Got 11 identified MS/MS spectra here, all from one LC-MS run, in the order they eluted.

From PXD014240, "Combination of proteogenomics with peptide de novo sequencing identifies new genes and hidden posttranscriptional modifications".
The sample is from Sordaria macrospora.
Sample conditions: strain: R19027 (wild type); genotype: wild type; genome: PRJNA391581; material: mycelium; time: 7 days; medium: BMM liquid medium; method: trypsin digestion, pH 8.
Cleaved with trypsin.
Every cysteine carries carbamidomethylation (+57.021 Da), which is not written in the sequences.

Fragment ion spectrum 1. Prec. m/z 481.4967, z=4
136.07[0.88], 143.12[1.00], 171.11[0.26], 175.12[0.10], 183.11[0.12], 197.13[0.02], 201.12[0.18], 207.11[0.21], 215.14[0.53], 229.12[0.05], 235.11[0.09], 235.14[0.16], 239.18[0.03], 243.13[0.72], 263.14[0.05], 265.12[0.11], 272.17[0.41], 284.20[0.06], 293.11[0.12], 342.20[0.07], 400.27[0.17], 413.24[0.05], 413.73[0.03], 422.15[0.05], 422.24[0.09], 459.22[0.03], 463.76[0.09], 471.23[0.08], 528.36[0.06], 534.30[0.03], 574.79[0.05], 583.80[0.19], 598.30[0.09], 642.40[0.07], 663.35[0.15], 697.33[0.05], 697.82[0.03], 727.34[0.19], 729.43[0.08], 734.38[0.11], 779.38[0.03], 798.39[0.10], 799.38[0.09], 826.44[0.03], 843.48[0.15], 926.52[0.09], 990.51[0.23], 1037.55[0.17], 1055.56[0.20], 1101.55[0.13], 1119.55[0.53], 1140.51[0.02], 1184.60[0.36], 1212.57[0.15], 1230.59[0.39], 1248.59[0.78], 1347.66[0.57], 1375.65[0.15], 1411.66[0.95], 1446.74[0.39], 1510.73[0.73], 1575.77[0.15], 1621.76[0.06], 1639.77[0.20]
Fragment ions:
mz,ion
175.12,y1+
272.17,y2+
400.27,y3+
528.36,y4+
642.40,y5+
729.43,y6+
843.48,y7+
422.24,y7++
990.51,y8+
1119.55,y9+
1248.59,y10+
1411.66,y11+
471.23,y11+++
1510.73,y12+
1639.77,y13+
171.11,b2+
284.20,b3+
413.24,b4+
826.44,y7-NH3+
413.73,y7-NH3++
926.52,y8-CH4SO+
1055.56,y9-CH4SO+
1101.55,y9-H2O+
1184.60,y10-CH4SO+
1230.59,y10-H2O+
1347.66,y11-CH4SO+
697.33,y11-H2O++
697.82,y11-NH3++
1446.74,y12-CH4SO+
1575.77,y13-CH4SO+
1621.76,y13-H2O+
143.12,a2+
201.12,internal EV-CO
215.14,internal LE-CO
229.12,internal EV
235.14,internal VY-CO
243.13,internal LE
263.14,internal VY
265.12,internal YE-CO
293.11,internal YE
342.20,internal LEV
422.15,internal YEE
Suggested sequence: GLLEVYEEM[+15.9949]NSNKKPR
P(correct): 0.99
PTMs: oxidation on M9 | Monoisotopic mass: 1921.9568 Da | Error: +0.5 ppm | Matched intensity: 78% | Taxon: Sordaria macrospora | Order taken from the database: G1-L2

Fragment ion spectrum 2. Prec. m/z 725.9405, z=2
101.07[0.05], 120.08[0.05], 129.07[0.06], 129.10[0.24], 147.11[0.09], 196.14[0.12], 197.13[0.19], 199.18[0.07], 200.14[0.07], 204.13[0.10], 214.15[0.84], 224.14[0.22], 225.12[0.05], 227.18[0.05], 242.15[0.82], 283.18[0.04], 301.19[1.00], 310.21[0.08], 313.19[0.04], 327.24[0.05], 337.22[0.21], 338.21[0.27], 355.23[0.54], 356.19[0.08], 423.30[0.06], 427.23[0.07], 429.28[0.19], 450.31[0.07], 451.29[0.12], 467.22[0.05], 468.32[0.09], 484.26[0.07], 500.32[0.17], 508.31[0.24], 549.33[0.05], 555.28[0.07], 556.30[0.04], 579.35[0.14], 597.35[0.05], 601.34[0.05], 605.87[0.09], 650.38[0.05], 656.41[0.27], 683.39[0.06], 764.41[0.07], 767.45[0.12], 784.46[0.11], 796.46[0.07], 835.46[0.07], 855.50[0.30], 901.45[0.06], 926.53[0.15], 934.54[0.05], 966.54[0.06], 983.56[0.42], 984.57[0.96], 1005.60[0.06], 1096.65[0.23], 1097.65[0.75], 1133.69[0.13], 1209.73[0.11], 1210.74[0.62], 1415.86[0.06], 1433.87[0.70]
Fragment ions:
mz,ion
147.11,y1+
204.13,y2+
301.19,y3+
429.28,y4+
500.32,y5+
656.41,y7+
784.46,y8+
855.50,y9+
926.53,y10+
983.56,y11+
1096.65,y12+
1209.73,y13+
242.15,b2+
355.23,b3+
468.32,b4+
129.10,y1-H2O+
283.18,y3-H2O+
966.54,y11-NH3+
224.14,b2-H2O+
225.12,b2-NH3+
337.22,b3-H2O+
338.21,b3-NH3+
450.31,b4-H2O+
451.29,b4-NH3+
508.31,b5-NH3+
579.35,b6-NH3+
650.38,b7-NH3+
835.46,b9-NH3+
101.07,a1+
214.15,a2+
327.24,a3+
129.07,internal GA
199.18,internal II-CO
200.14,internal AK
227.18,internal II
313.19,internal LGAA
356.19,internal AQGV
Suggested sequence: QIILGAAQGVAKPGK
P(correct): 0.99
PTMs: none | Monoisotopic mass: 1449.8667 Da | Error: -0.2 ppm | Matched intensity: 62% | Taxon: Sordaria macrospora | Order taken from the database: Q1-I2, G9-V10

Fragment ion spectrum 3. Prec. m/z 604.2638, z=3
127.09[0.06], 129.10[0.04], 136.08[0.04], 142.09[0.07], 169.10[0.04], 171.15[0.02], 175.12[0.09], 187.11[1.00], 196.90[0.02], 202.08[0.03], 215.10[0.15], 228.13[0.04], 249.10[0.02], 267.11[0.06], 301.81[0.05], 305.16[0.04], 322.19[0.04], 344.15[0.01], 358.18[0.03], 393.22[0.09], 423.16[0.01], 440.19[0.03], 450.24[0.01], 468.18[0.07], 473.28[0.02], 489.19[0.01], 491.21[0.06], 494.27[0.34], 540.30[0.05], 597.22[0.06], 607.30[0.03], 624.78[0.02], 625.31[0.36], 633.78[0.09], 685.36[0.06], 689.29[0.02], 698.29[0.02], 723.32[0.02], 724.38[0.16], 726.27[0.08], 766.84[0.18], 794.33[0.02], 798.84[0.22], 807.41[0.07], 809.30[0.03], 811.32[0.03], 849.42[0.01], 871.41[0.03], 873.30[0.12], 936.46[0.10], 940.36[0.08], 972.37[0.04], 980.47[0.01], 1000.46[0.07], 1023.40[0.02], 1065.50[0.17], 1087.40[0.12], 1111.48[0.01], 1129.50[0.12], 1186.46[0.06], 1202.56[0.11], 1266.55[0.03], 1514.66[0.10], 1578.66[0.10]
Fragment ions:
mz,ion
175.12,y1+
322.19,y2+
393.22,y3+
494.27,y4+
625.31,y5+
724.38,y6+
871.41,y7+
1000.46,y8+
1129.50,y9+
1266.55,y10+
633.78,y10++
798.84,y13++
215.10,b2+
811.32,b7+
940.36,b8+
1087.40,b9+
1186.46,b10+
305.16,y2-NH3+
607.30,y5-H2O+
807.41,y7-CH4SO+
936.46,y8-CH4SO+
1065.50,y9-CH4SO+
1111.48,y9-H2O+
1202.56,y10-CH4SO+
624.78,y10-H2O++
1578.66,y13-H2O+
766.84,y13-CH4SO++
1023.40,b9-CH4SO+
187.11,a2+
202.08,internal SN
249.10,internal EH-H2O
267.11,internal EH
468.18,internal SNEH
Suggested sequence: DVSNEHEEM[+15.9949]VMTAFR
P(correct): 0.99
PTMs: oxidation on M9 | Monoisotopic mass: 1809.7662 Da | Error: +1.9 ppm | Matched intensity: 78% | Taxon: Sordaria macrospora | Order taken from the database: D1-V2, S3-E5

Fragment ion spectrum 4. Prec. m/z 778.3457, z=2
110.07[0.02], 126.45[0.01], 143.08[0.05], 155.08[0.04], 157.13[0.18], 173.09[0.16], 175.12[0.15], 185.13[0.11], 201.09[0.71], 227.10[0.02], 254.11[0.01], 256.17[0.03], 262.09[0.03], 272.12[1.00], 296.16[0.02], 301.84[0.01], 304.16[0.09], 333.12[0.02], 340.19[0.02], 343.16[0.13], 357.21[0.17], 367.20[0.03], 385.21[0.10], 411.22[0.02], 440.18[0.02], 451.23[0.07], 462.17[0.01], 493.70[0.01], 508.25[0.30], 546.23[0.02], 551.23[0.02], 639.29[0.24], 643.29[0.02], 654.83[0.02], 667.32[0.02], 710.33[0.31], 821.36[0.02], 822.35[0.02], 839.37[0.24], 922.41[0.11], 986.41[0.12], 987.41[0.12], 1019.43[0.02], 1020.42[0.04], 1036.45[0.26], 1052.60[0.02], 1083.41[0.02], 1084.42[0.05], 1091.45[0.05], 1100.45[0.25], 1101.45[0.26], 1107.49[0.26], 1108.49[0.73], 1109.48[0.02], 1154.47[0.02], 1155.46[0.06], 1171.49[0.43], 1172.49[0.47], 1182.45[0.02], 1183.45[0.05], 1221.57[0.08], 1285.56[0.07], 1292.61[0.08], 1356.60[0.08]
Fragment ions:
mz,ion
175.12,y1+
304.16,y2+
451.23,y3+
508.25,y4+
639.29,y5+
710.33,y6+
839.37,y7+
986.41,y8+
493.70,y8++
1100.45,y9+
1171.49,y10+
201.09,b2+
272.12,b3+
385.21,b4+
821.36,y7-H2O+
922.41,y8-CH4SO+
1036.45,y9-CH4SO+
1083.41,y9-NH3+
1107.49,y10-CH4SO+
1154.47,y10-NH3+
254.11,b3-H2O+
367.20,b4-H2O+
173.09,a2+
357.21,a4+
157.13,internal AI-CO
185.13,internal AI
256.17,internal AIA
262.09,internal NM[+15.9949]
333.12,internal ANM[+15.9949]
462.17,internal ANM[+15.9949]E
987.41,y8+ isotope
1101.45,y9+ isotope
1172.49,y10+ isotope
Suggested sequence: AEAIANM[+15.9949]EAMGFER
P(correct): 0.99
PTMs: oxidation on M7 | Monoisotopic mass: 1554.6807 Da | Error: -2.5 ppm | Matched intensity: 77% | Taxon: Sordaria macrospora | Order taken from the database: A1-E2

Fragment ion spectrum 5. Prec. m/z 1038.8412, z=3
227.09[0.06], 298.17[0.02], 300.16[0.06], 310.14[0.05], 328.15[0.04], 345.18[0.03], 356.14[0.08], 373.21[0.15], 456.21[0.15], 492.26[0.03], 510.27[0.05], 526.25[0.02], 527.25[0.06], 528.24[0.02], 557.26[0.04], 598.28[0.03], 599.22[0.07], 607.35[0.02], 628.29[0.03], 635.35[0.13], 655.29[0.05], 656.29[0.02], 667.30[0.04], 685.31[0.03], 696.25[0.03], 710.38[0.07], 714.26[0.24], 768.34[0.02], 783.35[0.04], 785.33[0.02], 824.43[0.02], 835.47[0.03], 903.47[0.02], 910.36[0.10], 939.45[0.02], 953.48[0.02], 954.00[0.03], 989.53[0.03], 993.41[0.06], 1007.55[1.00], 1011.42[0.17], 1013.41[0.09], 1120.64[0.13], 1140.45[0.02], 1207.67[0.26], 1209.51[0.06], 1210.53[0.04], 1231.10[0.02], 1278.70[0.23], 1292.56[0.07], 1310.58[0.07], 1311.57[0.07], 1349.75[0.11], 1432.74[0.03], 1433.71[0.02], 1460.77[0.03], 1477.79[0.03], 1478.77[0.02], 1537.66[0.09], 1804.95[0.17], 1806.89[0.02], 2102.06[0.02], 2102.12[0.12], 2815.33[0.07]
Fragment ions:
mz,ion
373.21,y3+
510.27,y4+
710.38,y6+
1007.55,y9+
1120.64,y10+
1207.67,y11+
1278.70,y12+
1349.75,y13+
1477.79,y14+
1804.95,y17+
953.48,y18++
2102.12,y20+
2815.33,y27+
300.16,b3+
526.25,b5+
655.29,b6+
783.35,b8+
1013.41,b10+
1209.51,b12+
1310.58,b13+
492.26,y4-H2O+
989.53,y9-H2O+
1460.77,y14-NH3+
1292.56,b13-H2O+
298.17,internal PVT
310.14,internal PTE-H2O
328.15,internal PTE
356.14,internal EPE
456.21,internal PTEQ
527.25,internal PTEQA
598.28,internal PTEQAA
635.35,internal PSLSLH
1311.57,b13+ isotope
Suggested sequence: VAEPEEGADDPVTPTEQAASLPSLSLHPEK
P(correct): 0.99
PTMs: none | Monoisotopic mass: 3113.5041 Da | Error: -0.7 ppm | Matched intensity: 72% | Taxon: Sordaria macrospora | Order taken from the database: V1-E3, P4-E5, G7-A8, P11-V12, P14-E16, P22-L24, S25-L26, P28-K30

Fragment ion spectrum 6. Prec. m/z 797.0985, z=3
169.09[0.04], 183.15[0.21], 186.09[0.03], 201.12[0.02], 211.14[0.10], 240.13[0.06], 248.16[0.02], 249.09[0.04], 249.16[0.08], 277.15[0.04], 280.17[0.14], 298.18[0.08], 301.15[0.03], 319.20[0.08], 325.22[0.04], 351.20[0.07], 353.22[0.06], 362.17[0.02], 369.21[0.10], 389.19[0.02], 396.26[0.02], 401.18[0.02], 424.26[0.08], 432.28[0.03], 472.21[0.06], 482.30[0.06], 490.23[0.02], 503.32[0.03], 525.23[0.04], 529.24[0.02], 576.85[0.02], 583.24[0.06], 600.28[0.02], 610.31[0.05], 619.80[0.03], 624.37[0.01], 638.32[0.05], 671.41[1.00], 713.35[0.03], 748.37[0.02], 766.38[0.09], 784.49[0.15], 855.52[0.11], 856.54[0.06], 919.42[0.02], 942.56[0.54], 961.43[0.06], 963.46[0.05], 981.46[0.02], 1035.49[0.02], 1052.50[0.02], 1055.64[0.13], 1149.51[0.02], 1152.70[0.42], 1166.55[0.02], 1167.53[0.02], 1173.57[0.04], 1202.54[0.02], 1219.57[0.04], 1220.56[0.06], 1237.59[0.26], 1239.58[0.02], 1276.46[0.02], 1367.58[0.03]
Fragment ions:
mz,ion
248.16,y2+
319.20,y3+
432.28,y4+
503.32,y5+
671.41,y7+
784.49,y8+
855.52,y9+
942.56,y10+
1055.64,y11+
1152.70,y12+
576.85,y12++
277.15,b2+
525.23,b4+
638.32,b5+
766.38,b6+
981.46,b9+
1052.50,b10+
1166.55,b11+
1237.59,b12+
748.37,b6-H2O+
963.46,b9-H2O+
1035.49,b10-NH3+
1149.51,b11-NH3+
1219.57,b12-H2O+
1220.56,b12-NH3+
249.16,a2+
183.15,internal PI-CO
186.09,internal QG
201.12,internal IS
211.14,internal PI
240.13,internal PAA
249.09,internal TM[+15.9949]
280.17,internal PIS-H2O
298.18,internal PIS
353.22,internal AIPA
362.17,internal TM[+15.9949]I
369.21,internal APIS
389.19,internal M[+15.9949]IQ
424.26,internal PAAIA
482.30,internal PISAI
490.23,internal TM[+15.9949]IQ
Suggested sequence: LYTM[+15.9949]IQGGTANAPISAIPAAIATK
P(correct): 0.99
PTMs: oxidation on M4 | Monoisotopic mass: 2388.2723 Da | Error: +0.6 ppm | Matched intensity: 85% | Taxon: Sordaria macrospora | Order taken from the database: L1-Y2, T3-M4, G7-T9, P18-A19, T23-K24

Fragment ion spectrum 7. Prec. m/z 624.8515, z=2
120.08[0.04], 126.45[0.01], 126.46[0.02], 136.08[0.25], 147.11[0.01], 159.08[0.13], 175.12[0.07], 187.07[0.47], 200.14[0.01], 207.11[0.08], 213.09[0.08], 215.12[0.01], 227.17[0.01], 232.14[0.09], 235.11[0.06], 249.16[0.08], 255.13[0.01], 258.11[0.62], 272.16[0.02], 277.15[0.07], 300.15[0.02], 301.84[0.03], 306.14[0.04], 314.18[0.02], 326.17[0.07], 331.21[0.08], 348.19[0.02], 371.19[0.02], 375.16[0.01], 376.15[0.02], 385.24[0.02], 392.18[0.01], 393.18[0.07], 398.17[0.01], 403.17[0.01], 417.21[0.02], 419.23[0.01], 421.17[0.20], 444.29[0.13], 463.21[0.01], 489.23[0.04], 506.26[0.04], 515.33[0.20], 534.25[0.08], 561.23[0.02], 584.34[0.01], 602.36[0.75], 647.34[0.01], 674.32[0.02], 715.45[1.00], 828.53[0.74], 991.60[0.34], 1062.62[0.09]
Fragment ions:
mz,ion
175.12,y1+
232.14,y2+
331.21,y3+
444.29,y4+
515.33,y5+
602.36,y6+
715.45,y7+
828.53,y8+
991.60,y9+
187.07,b2+
258.11,b3+
421.17,b4+
534.25,b5+
647.34,b6+
215.12,y2-NH3+
314.18,y3-NH3+
403.17,b4-H2O+
159.08,a2+
393.18,a4+
506.26,a5+
207.11,internal AY-CO
227.17,internal LL
235.11,internal AY
249.16,internal YL-CO
272.16,internal LSA
277.15,internal YL
306.14,internal AAY
348.19,internal AYL
385.24,internal LLSA
419.23,internal AAYL
136.08,Y immonium
Suggested sequence: DAAYLLSAIVGR
P(correct): 0.99
PTMs: none | Monoisotopic mass: 1247.6874 Da | Error: +0.8 ppm | Matched intensity: 91% | Taxon: Sordaria macrospora | Order taken from the database: D1-A2

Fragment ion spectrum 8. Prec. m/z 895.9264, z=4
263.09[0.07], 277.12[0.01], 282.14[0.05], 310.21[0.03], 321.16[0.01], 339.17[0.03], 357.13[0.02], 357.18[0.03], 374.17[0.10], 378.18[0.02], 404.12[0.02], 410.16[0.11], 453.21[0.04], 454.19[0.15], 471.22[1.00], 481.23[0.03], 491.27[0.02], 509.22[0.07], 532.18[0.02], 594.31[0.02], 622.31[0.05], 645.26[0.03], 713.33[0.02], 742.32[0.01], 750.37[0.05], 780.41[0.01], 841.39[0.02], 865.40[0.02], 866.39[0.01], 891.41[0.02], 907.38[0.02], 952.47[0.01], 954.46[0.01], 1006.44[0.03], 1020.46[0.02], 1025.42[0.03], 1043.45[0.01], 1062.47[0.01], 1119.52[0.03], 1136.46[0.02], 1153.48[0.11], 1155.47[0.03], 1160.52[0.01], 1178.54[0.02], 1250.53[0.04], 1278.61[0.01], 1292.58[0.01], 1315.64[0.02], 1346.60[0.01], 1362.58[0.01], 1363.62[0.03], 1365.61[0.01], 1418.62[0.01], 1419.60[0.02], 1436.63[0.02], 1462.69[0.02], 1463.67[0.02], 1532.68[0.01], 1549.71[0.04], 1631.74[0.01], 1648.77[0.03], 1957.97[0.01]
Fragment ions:
mz,ion
277.12,y3+
374.17,y4+
471.22,y5+
1648.77,y16+
263.09,b2+
410.16,b3+
509.22,b4+
622.31,b5+
750.37,b6+
865.40,b7+
1025.42,b8+
1153.48,b9+
1250.53,b10+
1363.62,b11+
1462.69,b12+
453.21,y5-H2O+
454.19,y5-NH3+
1631.74,y16-NH3+
1136.46,b9-NH3+
1346.60,b11-NH3+
481.23,a4+
594.31,a5+
282.14,internal PPS
310.21,internal PLV
339.17,internal PPSG
378.18,internal MFV
404.12,internal QDC
491.27,internal MFVL
532.18,internal QDCQ
Suggested sequence: MMFVLQDCQPLVVGGQEYKEDLGTNSGLPPSGN
P(correct): 0.90
PTMs: only the fixed ones | Monoisotopic mass: 3579.6684 Da | Error: +2.3 ppm | Matched intensity: 79% | Taxon: Sordaria macrospora | Order taken from the database: V13-E17, Y18-L28, S31-N33

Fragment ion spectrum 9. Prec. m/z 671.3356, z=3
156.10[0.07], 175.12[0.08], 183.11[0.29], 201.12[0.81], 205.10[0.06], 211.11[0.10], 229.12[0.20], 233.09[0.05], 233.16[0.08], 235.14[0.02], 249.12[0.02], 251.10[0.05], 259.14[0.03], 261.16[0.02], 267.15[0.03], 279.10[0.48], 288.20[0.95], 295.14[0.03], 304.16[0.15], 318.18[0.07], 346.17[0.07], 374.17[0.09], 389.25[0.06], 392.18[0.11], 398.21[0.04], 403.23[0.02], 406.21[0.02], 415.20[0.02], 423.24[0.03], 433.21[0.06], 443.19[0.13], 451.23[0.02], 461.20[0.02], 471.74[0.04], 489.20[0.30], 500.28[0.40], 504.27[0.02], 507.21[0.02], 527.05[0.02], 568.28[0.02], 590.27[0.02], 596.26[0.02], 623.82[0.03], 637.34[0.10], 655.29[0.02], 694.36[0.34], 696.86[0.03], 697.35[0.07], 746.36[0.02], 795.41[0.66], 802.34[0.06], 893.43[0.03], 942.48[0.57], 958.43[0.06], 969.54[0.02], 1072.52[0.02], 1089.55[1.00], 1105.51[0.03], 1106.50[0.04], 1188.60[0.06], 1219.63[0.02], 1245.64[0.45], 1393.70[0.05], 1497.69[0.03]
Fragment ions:
mz,ion
175.12,y1+
288.20,y2+
403.23,y3+
500.28,y4+
637.34,y5+
694.36,y6+
795.41,y7+
398.21,y7++
942.48,y8+
471.74,y8++
1089.55,y9+
1188.60,y10+
1245.64,y11+
696.86,y12++
229.12,b2+
392.18,b3+
507.21,b4+
1072.52,y9-NH3+
211.11,b2-H2O+
374.17,b3-H2O+
489.20,b4-H2O+
201.12,a2+
205.10,internal FG
233.16,internal LF-CO
249.12,internal FT
251.10,internal YD-CO
261.16,internal LF
267.15,internal FF-CO
279.10,internal YD
295.14,internal FF
304.16,internal FGV
318.18,internal LFG
433.21,internal DLFG
Suggested sequence: EVYDLFGVFFTGHPDLR
P(correct): 0.99
PTMs: none | Monoisotopic mass: 2010.9840 Da | Error: +0.5 ppm | Matched intensity: 84% | Taxon: Sordaria macrospora | Order taken from the database: E1-V2

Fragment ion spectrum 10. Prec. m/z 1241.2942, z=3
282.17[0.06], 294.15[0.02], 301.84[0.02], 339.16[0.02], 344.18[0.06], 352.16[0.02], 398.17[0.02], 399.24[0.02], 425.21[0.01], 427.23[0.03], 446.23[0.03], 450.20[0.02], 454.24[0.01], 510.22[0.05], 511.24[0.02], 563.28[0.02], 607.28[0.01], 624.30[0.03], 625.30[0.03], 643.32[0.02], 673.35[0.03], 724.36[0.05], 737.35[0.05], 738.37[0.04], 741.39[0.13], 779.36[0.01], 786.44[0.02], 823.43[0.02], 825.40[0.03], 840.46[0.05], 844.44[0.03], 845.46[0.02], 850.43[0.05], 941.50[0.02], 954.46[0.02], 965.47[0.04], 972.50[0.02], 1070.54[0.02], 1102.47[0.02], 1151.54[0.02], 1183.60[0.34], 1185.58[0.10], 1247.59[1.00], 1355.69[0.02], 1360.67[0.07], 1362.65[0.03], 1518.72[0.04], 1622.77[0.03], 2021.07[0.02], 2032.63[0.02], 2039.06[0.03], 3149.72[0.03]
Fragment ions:
mz,ion
294.15,y2+
510.22,y4+
737.35,y7+
850.43,y8+
965.47,y9+
1247.59,y13+
624.30,y13++
1360.67,y14+
427.23,b5+
741.39,b8+
840.46,b9+
941.50,b10+
1070.54,b11+
1355.69,b14+
1518.72,b15+
446.23,y4-CH4SO+
673.35,y7-CH4SO+
786.44,y8-CH4SO+
972.50,y10-CH4SO+
625.30,b7-NH3+
724.36,b8-NH3+
823.43,b9-NH3+
399.24,a5+
398.17,internal PGGAD
450.20,internal STNF
Suggested sequence: AAQGVTNVVTEGIDYPALLSTNFLPGGADLGGISEM[+15.9949]K
P(correct): 0.90
PTMs: oxidation on M36 | Monoisotopic mass: 3720.8557 Da | Error: +1.4 ppm | Matched intensity: 64% | Taxon: Sordaria macrospora | Order taken from the database: A1-V5, T6-V8, G12-D14, P16-F23, P25-A28, G31-I33, S34-E35, M36-K37

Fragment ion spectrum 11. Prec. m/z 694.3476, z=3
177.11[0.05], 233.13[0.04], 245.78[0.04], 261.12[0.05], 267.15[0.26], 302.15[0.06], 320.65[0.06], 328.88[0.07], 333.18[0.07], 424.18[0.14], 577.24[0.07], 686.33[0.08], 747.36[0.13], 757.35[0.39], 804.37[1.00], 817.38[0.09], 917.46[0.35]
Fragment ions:
mz,ion
333.18,y3+
577.24,y5+
747.36,y7+
804.37,y8+
917.46,y9+
817.38,b6+
267.15,a2+
233.13,internal PY-CO
261.12,internal PY
424.18,internal PYY
757.35,internal PYYVYA
Suggested sequence: FFPYYVYAILGGLDEEGK
P(correct): 0.90
PTMs: none | Monoisotopic mass: 2080.0193 Da | Error: +0.8 ppm | Matched intensity: 88% | Taxon: Sordaria macrospora | Order taken from the database: F1-V6, Y7-I9, G12-L13, D14-E15, E16-K18